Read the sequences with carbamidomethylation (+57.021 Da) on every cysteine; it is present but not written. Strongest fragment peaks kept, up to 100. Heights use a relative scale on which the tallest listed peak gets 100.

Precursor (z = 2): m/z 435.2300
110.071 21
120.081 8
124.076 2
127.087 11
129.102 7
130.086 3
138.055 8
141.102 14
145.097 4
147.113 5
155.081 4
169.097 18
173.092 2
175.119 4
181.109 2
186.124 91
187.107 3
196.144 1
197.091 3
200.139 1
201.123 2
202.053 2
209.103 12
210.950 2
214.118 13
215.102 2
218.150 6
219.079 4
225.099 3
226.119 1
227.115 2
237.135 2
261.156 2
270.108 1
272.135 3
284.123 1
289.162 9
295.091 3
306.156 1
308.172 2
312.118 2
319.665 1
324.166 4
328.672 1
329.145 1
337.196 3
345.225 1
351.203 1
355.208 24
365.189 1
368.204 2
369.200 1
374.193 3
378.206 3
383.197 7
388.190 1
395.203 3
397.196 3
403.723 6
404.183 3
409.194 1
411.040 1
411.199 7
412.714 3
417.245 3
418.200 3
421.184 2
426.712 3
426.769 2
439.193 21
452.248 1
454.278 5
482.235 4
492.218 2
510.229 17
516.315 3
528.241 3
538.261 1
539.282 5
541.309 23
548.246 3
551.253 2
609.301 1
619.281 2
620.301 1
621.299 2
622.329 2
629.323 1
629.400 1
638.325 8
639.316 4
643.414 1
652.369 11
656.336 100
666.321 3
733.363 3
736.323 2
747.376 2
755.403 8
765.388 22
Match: NVDSVHAK, secure
Precursor error: +5.9 ppm
Bond coverage: 7 of 7
From protein: Alpha-parvin (PARVA, Q9NVD7)
Residues: 178-185
Observed mass: 868.445 Da
Residues the ladder does not order: none
Peak assignments: 110.071 [H immonium]; 129.102 [y1-H2O]; 130.086 [y1-NH3]; 147.113 [y1]; 169.097 [internal SV-H2O]; 181.109 [internal HA-CO]; 186.124 [a2]; 187.107 [internal SV]; 197.091 [b2-NH3]; 200.139 [y2-H2O]; 201.123 [y2-NH3]; 209.103 [internal HA]; 214.118 [b2]; 215.102 [internal VD]; 218.150 [y2]; 237.135 [internal VH]; 306.156 [internal SVH-H2O]; 308.172 [internal VHA]; 312.118 [b3-NH3]; 319.665 [y6-H2O²⁺]; 324.166 [internal SVH]; 328.672 [y6²⁺]; 329.145 [b3]; 337.196 [y3-H2O]; 355.208 [y3]; 369.200 [y7-H2O²⁺]; 378.206 [y7²⁺]; 395.203 [internal SVHA]; 426.712 [precursor-NH3²⁺]; 439.193 [internal DSVH]; 454.278 [y4]; 541.309 [y5]; 638.325 [y6-H2O]; 656.336 [y6]; 755.403 [y7]

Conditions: The sample originates from Homo sapiens. Ions fragmented via HCD.